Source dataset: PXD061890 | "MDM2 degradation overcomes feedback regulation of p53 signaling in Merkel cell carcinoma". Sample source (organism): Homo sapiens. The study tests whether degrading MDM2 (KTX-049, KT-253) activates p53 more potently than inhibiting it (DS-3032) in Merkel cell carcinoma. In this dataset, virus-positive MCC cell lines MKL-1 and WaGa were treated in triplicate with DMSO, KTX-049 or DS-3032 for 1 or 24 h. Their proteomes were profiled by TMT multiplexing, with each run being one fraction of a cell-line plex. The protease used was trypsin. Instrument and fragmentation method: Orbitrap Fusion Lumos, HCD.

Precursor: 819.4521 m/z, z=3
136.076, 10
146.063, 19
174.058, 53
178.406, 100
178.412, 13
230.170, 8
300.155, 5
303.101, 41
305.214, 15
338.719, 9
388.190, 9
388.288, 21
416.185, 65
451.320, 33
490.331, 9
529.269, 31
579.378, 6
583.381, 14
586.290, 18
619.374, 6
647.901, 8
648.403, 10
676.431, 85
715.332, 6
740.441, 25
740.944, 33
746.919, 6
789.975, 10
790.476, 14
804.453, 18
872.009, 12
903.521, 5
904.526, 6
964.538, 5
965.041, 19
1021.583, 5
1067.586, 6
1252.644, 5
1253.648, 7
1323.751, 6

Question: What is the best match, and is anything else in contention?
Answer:
1) (ac)-MELLGEYVGQEGK(tmtpro)PQK(tmtpro), probability 0.99

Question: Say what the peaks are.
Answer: 451.320 = y1 | 579.378 = y2 | 676.431 = y3 | 338.719 = y3(2+) | 583.381 = y5(2+) | 647.901 = y6(2+) | 740.441 = y8(2+) | 789.975 = y9(2+) | 964.538 = y12(2+) | 174.058 = b1 | 303.101 = b2 | 416.185 = b3 | 529.269 = b4 | 586.290 = b5 | 715.332 = b6 | 146.063 = a1 | 388.190 = a3 | 300.155 = int LGE | 490.331 = int GK(tmtpro) | 619.374 = int EGK(tmtpro) | 136.076 = Y immonium | 305.214 = intact tag | 648.403 = y6(2+) isotope | 740.944 = y8(2+) isotope | 790.476 = y9(2+) isotope